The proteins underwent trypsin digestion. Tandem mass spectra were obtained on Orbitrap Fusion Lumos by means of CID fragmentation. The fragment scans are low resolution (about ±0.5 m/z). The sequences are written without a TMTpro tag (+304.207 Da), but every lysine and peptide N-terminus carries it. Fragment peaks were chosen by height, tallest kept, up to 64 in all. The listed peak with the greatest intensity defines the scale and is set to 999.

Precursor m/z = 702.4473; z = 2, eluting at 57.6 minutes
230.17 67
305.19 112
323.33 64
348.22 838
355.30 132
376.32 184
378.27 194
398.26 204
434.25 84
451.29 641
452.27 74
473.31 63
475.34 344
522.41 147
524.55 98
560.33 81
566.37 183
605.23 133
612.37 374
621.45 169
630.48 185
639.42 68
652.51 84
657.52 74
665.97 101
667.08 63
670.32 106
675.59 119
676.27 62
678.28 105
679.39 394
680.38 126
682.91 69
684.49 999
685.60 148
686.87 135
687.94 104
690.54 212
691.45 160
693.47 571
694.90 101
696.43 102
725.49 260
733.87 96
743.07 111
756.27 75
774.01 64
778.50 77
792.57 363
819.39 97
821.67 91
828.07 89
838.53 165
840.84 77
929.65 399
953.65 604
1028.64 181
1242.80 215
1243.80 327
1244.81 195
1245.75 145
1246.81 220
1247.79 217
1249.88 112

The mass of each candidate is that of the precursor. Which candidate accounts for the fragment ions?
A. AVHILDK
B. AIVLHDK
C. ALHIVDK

Candidate A: AVHILDK.

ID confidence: 99%
Marked peaks:
- 348.22: a1
- 376.32: b1
- 434.25: y1-NH3
- 451.29: y1
- 452.27: y1 13C
- 475.34: b2
- 566.37: y2
- 612.37: b3
- 679.39: y3
- 680.38: y3 13C
- 693.47: parent-H2O++
- 725.49: b4
- 792.57: y4
- 838.53: b5
- 929.65: y5
- 953.65: b6
- 1028.64: y6